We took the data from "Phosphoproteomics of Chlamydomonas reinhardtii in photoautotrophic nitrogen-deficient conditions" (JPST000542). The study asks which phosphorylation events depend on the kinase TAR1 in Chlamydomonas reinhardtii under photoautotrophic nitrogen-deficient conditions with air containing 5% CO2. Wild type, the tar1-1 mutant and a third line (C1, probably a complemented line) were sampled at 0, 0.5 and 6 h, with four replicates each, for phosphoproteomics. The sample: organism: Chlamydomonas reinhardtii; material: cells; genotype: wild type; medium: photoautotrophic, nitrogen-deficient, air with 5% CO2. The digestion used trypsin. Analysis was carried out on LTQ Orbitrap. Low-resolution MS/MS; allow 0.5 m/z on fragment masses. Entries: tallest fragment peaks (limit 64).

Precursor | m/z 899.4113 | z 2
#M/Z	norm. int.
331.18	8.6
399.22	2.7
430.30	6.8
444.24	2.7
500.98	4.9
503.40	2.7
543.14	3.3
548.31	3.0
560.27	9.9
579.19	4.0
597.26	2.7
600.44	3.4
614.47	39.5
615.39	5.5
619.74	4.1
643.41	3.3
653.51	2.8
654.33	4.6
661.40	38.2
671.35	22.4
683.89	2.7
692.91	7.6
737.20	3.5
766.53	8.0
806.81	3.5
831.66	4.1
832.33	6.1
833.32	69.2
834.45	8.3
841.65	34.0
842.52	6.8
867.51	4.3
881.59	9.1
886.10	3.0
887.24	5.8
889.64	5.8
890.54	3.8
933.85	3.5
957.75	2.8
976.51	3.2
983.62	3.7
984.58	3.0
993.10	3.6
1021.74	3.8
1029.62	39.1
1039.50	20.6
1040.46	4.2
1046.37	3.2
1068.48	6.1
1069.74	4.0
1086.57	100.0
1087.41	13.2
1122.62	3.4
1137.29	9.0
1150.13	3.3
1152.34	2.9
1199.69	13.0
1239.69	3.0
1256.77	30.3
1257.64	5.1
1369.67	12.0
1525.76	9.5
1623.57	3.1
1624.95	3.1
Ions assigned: [(331.18, "y3+"), (444.24, "b4-H3PO4+"), (503.40, "y5+"), (560.27, "y6+"), (600.44, "y13++"), (614.47, "b6-H3PO4+"), (615.39, "b6-H3PO4+ 13C"), (643.41, "y7-H2O+"), (661.40, "y7+"), (671.35, "b7-H3PO4+"), (692.91, "y15++"), (766.53, "y16++"), (833.32, "y9+"), (834.45, "y9+ 13C"), (867.51, "b9-H3PO4+"), (1029.62, "y11+"), (1039.50, "b11-H3PO4+"), (1040.46, "b11-H3PO4+ 13C"), (1068.48, "y12-H2O+"), (1086.57, "y12+"), (1087.41, "y12+ 13C"), (1137.29, "b11+"), (1199.69, "y13+"), (1239.69, "y14-NH3+"), (1256.77, "y14+"), (1257.64, "y14+ 13C"), (1369.67, "b15-H3PO4+"), (1525.76, "b17-H3PO4+"), (1623.57, "b17+")]
Leading candidate: VS[+79.9663]FQGLGPVGDTGGDGVR (0.99)
Mods: phosphorylation on S2
Formula: C73H117N22O29P
Calculated monoisotopic mass: 1796.8094 Da
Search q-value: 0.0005
Neutral mass: 1796.808 Da